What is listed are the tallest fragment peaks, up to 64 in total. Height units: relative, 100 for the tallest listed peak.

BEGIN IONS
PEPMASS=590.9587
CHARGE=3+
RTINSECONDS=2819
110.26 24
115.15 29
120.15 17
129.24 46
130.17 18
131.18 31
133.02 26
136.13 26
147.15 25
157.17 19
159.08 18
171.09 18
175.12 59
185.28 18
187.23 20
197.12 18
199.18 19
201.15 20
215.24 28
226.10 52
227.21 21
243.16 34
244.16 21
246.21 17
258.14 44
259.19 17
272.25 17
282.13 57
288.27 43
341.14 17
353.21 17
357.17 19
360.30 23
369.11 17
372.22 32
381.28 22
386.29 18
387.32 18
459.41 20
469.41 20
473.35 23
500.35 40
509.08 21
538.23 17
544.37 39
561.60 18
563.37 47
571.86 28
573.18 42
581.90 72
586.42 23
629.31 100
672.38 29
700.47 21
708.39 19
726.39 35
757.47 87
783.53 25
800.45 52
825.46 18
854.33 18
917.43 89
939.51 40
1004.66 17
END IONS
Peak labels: 629.31 (b5); 917.43 (y8); 757.47 (y7); 175.12 (y1); 288.27 (y2); 500.35 (y4); 726.39 (b6); 243.16 (b2); 372.22 (b3); 215.24 (a2); 571.86 (b10 2+ or y10 2+); 700.47 (y6); 459.41 (y8 2+); 157.17 (y1-H2O); 708.39 (b6-H2O); 387.32 (y3); 854.33 (b7)
Top candidate: KNEPC[+57.0215]PQC[+57.0215]GAELVIR
Confidence in the match: 0.99
Could also be: none
Chemical formula: C73H123N23O24S2
Error: -0.6 ppm
Cleavages seen: 11 of 14
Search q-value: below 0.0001
Precursor neutral mass: 1769.854 Da
Order taken from the database: K1-N2, P4-C5, A10-E11

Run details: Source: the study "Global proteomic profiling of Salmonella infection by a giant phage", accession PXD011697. The sample material stems from Salmonella phage SPN3US. Proteolysis was carried out with trypsin. The mass spectrometer used for acquisition was Orbitrap Fusion Lumos. Low-resolution MS/MS; allow 0.5 m/z on fragment masses.